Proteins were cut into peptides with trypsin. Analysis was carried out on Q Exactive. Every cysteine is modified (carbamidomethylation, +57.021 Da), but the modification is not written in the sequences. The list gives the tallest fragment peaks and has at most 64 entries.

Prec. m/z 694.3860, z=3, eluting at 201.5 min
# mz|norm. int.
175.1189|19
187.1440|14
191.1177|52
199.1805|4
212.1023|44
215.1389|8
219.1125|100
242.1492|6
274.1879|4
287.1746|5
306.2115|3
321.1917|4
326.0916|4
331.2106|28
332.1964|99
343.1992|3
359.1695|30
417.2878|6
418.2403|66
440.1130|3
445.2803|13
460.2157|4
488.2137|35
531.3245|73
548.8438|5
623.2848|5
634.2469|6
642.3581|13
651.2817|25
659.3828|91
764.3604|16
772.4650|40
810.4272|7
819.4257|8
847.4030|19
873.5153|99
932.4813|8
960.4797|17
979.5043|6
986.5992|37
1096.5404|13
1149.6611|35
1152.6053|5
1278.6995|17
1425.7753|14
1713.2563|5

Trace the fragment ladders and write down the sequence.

The neutral mass of the precursor (m/z 694.3860, 3+) is 2080.136 Da.

Stepping through the y ions from the C-terminus, beginning from water plus a proton (19.018):
y1 175.1189: +156.1011 = R
y2 274.1879: +99.0690 = V
y3 331.2106: +57.0227 = G
y4 418.2403: +87.0297 = S
y5 531.3245: +113.0842 = L/I
y6 659.3828: +128.0583 = Q
y7 772.4650: +113.0822 = L/I
y8 873.5153: +101.0503 = T
y9 986.5992: +113.0839 = L/I
y10 1149.6611: +163.0619 = Y
y11 1278.6995: +129.0384 = E
y12 1425.7753: +147.0758 = F
Beyond the last y ion, up to the whole peptide (MH+): 655.37 = a gap, left open

From a start of one proton (1.007), the b ions read from the N-terminal end:
b2 219.1125: +218.1052 = maybe A + F; order not shown
b3 332.1964: +113.0839 = L/I
b4 445.2803: +113.0839 = L/I
b 932.4813: +487.2010 = a gap, left open

Joining the ladders at b 445.2803 and y 1425.7753: 211.10 = maybe N + P; order not shown

Partial sequence: [gap 218.1052]LL[gap 211.10]FEYLTLQLSGVR. L stands for leucine or isoleucine, which have the same mass.

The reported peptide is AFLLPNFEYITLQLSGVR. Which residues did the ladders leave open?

AF accounts for the 218.1052 gap (calc. 218.106).
PN accounts for the 211.10 gap (calc. 211.096).
Calculated mass 2080.136 Da; observed 2080.136 Da.

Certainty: almost certain, 99%
Ions assigned: 219.1125 is b2; 873.5153 is y8; 332.1964 is b3; 659.3828 is y6; 531.3245 is y5; 418.2403 is y4; 191.1177 is a2; 212.1023 is internal-PN; 772.4650 is y7; 986.5992 is y9; 488.2137 is internal-PNFE; 1149.6611 is y10; 359.1695 is internal-PNF; 331.2106 is y3; 175.1189 is y1; 1278.6995 is y11; 764.3604 is internal-PNFEYI; 1425.7753 is y12; 187.1440 is internal-IT-CO; 445.2803 is b4; 642.3581 is y6-NH3; 215.1389 is internal-IT; 932.4813 is b8; 810.4272 is y14-NH3++; 417.2878 is a4; 242.1492 is internal-LQ; 321.1917 is y6-H2O++; 274.1879 is y2; 343.1992 is internal-TLQ